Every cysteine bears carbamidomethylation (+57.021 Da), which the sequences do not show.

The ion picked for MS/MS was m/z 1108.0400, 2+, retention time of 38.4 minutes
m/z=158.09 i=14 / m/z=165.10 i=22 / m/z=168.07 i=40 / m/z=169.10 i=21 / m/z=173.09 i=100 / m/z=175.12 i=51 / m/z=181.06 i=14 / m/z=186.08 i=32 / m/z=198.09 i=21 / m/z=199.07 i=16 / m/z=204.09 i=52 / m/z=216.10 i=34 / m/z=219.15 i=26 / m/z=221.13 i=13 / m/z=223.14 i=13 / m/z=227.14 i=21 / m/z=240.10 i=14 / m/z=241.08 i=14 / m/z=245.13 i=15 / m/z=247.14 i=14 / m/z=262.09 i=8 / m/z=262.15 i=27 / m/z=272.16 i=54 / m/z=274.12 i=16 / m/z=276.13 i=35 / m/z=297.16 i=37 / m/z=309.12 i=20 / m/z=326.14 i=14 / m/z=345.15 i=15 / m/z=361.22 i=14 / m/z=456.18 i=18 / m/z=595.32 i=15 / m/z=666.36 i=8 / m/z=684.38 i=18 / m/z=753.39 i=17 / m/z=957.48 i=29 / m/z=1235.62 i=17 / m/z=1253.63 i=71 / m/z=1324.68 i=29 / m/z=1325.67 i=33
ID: TAVFQSQEAPAQGFSASFVSR, very strong
PTMs: none | Precursor mass error: -2.3 ppm | Protein's organism: Homo sapiens | Precursor neutral mass: 2214.065 Da | Order not fixed by the main ion series: T1-A2, F4-E8, P10-Q12, G13-F14, S17-F18
Annotation:
mz,ion
175.12,y1
262.15,y2
361.22,y3
595.32,y5
666.36,y6
753.39,y7
957.48,y9
1253.63,y12
1324.68,y13
173.09,b2
272.16,b3
158.09,y1-NH3
245.13,y2-NH3
1235.62,y12-H2O
169.10,internal AP
198.09,internal QS-H2O
216.10,internal QS
219.15,internal VF-CO
247.14,internal VF
276.13,internal FQ
297.16,internal PAQ
1325.67,y13 M+1

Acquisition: Material from Homo sapiens was analysed. The sample: material: urinary exosomes. Fragment ions were generated by HCD.